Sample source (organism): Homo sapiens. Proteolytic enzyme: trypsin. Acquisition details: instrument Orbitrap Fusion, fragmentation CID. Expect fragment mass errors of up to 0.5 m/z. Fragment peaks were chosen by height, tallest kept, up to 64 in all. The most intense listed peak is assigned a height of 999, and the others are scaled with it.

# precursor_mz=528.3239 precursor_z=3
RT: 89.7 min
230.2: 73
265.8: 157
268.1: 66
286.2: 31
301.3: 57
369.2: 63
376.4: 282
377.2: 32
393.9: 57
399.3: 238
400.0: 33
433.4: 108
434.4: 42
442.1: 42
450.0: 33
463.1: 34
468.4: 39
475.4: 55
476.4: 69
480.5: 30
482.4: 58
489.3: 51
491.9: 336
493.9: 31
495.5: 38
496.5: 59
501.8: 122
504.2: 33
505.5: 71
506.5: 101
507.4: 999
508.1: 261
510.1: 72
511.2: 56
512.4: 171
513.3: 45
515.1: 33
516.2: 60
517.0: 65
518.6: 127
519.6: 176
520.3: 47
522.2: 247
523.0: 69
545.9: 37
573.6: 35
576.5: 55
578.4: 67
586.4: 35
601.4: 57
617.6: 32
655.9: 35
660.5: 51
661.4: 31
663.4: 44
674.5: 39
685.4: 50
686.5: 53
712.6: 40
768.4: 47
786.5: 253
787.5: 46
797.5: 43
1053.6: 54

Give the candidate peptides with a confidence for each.
(tmt)-APTSVTPVAPGK(tmt)
Assignment confidence: 0.99

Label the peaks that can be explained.
- y1+, 376.4
- y2+, 433.4
- y3++, 265.8
- y4+, 601.4
- y6+, 797.5
- y6++, 399.3
- y7++, 450.0
- b4+, 586.4
- b5+, 685.4
- b6+, 786.5
- b8++, 491.9
- b9+, 1053.6
- y3-H2O+, 512.4
- b9-H2O++, 518.6
- y1+ 13C, 377.2
- y2+ 13C, 434.4
- y3-H2O+ 13C, 513.3
- b6+ 13C, 787.5